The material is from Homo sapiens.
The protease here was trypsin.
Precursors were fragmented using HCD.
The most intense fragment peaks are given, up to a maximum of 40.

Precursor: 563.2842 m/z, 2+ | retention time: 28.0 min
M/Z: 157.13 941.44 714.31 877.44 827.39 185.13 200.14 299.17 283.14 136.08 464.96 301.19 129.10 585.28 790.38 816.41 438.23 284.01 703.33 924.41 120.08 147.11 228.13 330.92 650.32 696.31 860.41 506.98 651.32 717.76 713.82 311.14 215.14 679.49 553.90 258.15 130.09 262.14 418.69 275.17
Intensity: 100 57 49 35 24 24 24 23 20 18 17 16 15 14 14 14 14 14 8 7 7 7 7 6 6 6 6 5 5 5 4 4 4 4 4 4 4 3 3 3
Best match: AINIEM[+15.9949]YQK [0.99]
Mods: oxidation on M6
Elemental formula: C49H80N12O16S
Precursor error: +0.2 ppm
From protein: RUN and FYVE domain-containing protein 2 (RUFY2, Q8WXA3)
Measured neutral mass: 1124.554 Da
Peak annotations: y1-H2O (129.10); y1-NH3 (130.09); immonium Y (136.08); y1 (147.11); a2 (157.13); b2 (185.13); internal-IN-CO (200.14); internal-IN (228.13); y2-NH3 (258.15); y2 (275.17); b3 (299.17); y3 (438.23); y4 (585.28); y5 (714.31); y6 (827.39); y7-CH4SO (877.44); y7-NH3 (924.41); y7 (941.44)